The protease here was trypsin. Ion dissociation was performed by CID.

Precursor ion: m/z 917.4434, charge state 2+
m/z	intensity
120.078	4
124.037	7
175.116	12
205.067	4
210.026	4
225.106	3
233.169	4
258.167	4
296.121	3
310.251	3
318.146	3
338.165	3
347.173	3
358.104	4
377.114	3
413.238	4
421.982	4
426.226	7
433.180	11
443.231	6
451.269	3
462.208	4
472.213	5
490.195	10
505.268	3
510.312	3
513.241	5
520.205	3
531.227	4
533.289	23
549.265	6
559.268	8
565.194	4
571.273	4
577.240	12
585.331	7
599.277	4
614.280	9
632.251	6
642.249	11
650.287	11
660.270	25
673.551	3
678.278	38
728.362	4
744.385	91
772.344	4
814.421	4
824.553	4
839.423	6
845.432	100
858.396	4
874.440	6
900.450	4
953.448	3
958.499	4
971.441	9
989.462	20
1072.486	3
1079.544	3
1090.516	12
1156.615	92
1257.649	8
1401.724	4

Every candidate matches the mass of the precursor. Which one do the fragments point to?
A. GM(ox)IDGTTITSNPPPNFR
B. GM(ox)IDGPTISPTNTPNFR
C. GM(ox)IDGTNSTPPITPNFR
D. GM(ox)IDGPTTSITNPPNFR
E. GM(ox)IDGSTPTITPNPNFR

GM(ox)IDGSTPTITPNPNFR (E). Tally of matched b and y ions: 7 for A, 7 for B, 7 for C, 12 for D and 16 for E.

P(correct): 99%
Fragment annotation:
- y7+, 845.432
- y10+, 1156.615
- y6+, 744.385
- b7+, 678.278
- b7-H2O+, 660.270
- y4+, 533.289
- b10+, 989.462
- y1+, 175.116
- b6+, 577.240
- b11+, 1090.516
- b4+, 433.180
- a7+, 650.287
- b5+, 490.195
- b7-CH4SO+, 614.280
- b10-H2O+, 971.441
- y11+, 1257.649
- b2+, 205.067
- y8+, 958.499
- imm. F, 120.078
- y13+, 1401.724
- b11-H2O+, 1072.486
- b3+, 318.146